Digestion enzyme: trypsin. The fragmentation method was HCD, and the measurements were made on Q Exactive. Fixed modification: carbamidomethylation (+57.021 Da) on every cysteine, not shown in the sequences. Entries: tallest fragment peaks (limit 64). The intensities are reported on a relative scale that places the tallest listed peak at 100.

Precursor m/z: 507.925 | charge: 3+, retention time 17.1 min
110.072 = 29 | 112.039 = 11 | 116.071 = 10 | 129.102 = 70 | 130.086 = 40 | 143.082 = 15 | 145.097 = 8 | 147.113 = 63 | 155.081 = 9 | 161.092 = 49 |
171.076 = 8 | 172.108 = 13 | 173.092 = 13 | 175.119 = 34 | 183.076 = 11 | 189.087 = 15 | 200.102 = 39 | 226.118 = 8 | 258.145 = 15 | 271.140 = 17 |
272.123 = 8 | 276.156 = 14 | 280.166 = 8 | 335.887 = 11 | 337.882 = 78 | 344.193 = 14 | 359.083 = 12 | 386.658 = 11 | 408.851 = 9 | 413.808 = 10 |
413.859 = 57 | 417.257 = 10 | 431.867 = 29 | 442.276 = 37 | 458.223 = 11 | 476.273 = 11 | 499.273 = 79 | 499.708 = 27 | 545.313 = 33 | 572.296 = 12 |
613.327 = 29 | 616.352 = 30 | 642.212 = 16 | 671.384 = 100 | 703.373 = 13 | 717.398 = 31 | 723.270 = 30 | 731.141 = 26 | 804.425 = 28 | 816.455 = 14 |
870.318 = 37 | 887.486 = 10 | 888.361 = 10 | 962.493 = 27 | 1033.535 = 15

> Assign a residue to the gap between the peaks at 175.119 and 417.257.
Spacing 242.138 -> lysine (K) with a diglycine remnant of ubiquitin, residue mass 242.138.

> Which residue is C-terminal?
Arginine (R)

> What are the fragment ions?
* 161.09 = a2
* 175.12 = y1
* 545.31 = y3
* 717.40 = y5
* 616.35 = y4
* 804.43 = y6
* 962.49 = y8
* 271.14 = int. AQA
* 189.09 = b2
* 1033.54 = y9
* 572.30 = y10-H2O^2+
* 417.26 = y2
* 272.12 = b3-H2O
* 171.08 = b2-H2O

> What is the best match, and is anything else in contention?
TSTAQAGTSTAQK(gg)R
Probability: 99%

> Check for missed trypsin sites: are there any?
It has none.

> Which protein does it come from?
Interferon-activable protein 204 (Ifi204, P0DOV2), residues 143 to 156; the same sequence is also encoded elsewhere (other genes: 1).

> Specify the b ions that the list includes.
b2.